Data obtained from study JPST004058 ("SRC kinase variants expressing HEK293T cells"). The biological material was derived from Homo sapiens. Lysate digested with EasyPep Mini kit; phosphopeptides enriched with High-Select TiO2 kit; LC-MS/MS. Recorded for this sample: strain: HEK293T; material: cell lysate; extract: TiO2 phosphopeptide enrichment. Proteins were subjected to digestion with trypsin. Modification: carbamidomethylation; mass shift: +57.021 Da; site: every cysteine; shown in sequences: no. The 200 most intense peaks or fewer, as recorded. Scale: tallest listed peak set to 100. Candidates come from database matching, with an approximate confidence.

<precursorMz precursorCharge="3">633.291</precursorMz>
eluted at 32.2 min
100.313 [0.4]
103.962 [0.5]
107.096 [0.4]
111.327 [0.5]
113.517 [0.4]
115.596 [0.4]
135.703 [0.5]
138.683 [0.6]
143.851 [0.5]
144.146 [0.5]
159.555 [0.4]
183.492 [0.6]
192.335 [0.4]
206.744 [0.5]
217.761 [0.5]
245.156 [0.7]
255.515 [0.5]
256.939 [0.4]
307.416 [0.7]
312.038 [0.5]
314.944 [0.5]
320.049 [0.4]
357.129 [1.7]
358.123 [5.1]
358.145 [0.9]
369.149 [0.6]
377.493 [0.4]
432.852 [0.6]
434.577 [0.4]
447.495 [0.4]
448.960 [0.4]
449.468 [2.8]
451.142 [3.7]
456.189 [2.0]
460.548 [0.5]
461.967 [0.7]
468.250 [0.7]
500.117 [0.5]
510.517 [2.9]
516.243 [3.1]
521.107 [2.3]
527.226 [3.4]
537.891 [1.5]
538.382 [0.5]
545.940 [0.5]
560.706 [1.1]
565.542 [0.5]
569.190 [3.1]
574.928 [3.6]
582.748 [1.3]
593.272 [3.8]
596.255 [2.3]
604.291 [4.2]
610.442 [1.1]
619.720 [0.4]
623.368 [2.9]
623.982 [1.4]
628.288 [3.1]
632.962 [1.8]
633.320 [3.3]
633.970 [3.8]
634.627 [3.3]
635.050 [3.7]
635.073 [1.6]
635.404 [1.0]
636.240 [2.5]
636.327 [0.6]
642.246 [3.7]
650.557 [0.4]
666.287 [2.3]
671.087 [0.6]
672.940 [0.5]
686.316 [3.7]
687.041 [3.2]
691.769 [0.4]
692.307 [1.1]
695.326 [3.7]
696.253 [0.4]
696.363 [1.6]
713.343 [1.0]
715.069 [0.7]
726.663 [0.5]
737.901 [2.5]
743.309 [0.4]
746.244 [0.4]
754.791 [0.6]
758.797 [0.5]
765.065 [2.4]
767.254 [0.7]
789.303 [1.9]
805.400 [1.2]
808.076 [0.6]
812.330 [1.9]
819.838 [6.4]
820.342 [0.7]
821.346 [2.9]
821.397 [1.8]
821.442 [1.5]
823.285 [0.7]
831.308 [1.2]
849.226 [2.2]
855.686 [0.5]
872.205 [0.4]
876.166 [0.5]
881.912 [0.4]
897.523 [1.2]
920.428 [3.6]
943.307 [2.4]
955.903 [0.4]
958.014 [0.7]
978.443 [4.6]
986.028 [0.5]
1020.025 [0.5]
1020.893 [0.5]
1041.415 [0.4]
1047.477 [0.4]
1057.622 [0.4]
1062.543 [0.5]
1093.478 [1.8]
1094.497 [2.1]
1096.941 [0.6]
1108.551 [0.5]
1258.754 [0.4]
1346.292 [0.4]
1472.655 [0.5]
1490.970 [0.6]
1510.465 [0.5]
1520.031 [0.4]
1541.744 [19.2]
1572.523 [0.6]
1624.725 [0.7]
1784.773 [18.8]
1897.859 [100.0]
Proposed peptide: IY(+79.97)VASVHQDLSDDDIK
Posterior probability: 0.99
Chemical formula: C79H125N20O32P | Intensity explained: 54% | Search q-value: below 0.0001 | Protein's organism: Homo sapiens | Neutral mass: 1896.851 Da | Order taken from the database: S5-V6, H7-Q8, S11-D14, I15-K16
Fragment assignments: 456.189 is b3, 527.226 is b4, 593.272 is y10^2+, 686.316 is y12^2+, 692.307 is y6, 805.400 is y7, 819.838 is b14^2+, 820.342 is b14^2+ isotope, 920.428 is y8, 978.443 is b8, 1093.478 is b9, 1541.744 is y14, 1784.773 is y15, 1897.859 is prec